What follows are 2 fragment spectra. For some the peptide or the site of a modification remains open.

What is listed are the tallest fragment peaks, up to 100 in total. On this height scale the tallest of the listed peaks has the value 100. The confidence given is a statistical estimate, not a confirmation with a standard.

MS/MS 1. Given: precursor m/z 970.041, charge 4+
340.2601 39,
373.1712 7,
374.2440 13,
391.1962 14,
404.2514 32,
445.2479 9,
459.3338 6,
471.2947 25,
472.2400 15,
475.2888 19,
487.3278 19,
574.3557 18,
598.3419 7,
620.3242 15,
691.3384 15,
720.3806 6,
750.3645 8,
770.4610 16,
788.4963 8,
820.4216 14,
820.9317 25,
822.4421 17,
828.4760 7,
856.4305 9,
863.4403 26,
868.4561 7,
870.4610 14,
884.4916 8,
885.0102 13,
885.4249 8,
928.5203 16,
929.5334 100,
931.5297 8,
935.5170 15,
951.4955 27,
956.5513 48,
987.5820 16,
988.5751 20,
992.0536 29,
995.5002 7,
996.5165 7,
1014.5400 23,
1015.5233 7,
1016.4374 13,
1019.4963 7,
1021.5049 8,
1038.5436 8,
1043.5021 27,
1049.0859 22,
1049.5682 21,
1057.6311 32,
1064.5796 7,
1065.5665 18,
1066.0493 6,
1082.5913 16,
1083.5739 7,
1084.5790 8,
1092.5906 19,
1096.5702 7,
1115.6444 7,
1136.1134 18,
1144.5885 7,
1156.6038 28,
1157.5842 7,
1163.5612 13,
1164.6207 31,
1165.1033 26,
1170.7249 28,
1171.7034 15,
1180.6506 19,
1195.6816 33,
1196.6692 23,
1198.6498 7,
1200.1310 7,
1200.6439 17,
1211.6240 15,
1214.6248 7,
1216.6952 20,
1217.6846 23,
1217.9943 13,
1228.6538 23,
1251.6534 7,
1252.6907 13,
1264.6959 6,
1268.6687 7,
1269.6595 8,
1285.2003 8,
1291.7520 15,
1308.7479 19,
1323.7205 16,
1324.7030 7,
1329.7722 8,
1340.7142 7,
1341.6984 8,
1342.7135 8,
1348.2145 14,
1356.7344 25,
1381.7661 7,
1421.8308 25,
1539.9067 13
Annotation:
404.2514: y4
620.3242: y6 +TD
929.5334: y9 +PVL
1057.6311: y10 +K
1170.7249: y11 +L
1539.9067: y15
770.4610: y15^2
956.5513: y19^2
992.0536: y20^2 +A
1049.0859: y21^2 +N
1092.5906: y22^2 +S
1136.1134: y23^2 +S
1164.6207: y24^2 +G
1200.1310: y25^2 +A
1228.6538: y26^2 +G
1285.2003: y27^2 +L
928.5203: y29^3 +TL
340.2601: b3 +IIL
487.3278: b4 +F
1195.6816: b10
598.3419: b10^2
1308.7479: b11 +L
1421.8308: b12 +L
1083.5739: y22-H2O^2
459.3338: a4
373.1712: internal-GSLD
374.2440: internal-ILF
Putative peptide: IILFIDEIHTLLGAGSSNAGSLDAANILKPVLTDGSLK 99%

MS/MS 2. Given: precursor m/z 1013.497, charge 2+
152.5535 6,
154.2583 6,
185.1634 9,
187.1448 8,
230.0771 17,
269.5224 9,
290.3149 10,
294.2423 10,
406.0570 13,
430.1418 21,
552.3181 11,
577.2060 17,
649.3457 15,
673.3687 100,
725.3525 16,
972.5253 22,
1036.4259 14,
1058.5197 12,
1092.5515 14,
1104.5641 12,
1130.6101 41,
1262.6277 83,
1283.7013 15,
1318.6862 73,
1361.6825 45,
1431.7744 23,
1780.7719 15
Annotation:
1130.6101: y12
1318.6862: y14 +ST
1431.7744: y15 +I
230.0771: b2 +DN
430.1418: b4-H2O
577.2060: b5-H2O
Putative peptide: DNMSFISTGGGASLELLEGK 60%; alternatively anything else 40%

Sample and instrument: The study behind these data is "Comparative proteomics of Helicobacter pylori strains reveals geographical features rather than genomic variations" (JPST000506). Recorded for this sample: organism: Helicobacter pylori. Cleaved with trypsin.